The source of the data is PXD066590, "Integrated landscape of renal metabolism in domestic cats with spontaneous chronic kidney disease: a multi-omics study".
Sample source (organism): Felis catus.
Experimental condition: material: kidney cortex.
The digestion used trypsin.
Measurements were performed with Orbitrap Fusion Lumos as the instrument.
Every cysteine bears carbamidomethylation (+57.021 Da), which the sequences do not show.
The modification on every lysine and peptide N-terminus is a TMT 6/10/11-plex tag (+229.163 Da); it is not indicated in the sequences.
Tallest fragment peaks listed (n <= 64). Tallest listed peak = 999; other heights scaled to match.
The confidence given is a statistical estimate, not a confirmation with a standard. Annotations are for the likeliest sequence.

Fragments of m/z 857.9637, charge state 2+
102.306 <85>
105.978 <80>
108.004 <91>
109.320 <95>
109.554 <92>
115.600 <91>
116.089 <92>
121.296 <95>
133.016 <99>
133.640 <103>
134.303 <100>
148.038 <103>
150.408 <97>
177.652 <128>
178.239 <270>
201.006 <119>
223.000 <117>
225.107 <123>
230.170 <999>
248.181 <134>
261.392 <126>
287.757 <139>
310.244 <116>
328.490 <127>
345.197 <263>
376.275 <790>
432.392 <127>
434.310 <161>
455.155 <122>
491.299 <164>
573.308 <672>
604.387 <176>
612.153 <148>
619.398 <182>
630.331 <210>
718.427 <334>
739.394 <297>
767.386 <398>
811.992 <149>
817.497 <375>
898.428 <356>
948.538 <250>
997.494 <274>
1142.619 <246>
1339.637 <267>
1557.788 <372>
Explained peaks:
376.275	y1
491.299	y2
604.387	y3
718.427	y4
817.497	y5
948.538	y6
1142.619	y8
345.197	b1
573.308	b3
630.331	b4
767.386	b5
898.428	b6
997.494	b7
1339.637	b10
739.394	a5
230.170	cleaved tag
Ranked matches:
#1 DIDGHMVNLDK: 99%
Mods: only the fixed ones | Elemental formula: C68[13C]8H125N17[15N]2O23S | Calculated mass: 1713.9126 Da | Mass error: +0.2 ppm | Share of listed intensity explained: 61% | Cleavages seen: 9 of 10 | From protein: Glutathione peroxidase (GPX4, A0A5Q5AQR1) | Taxon: Felis catus | Neutral mass: 1713.913 Da | Residues the ladder does not order: I2-D3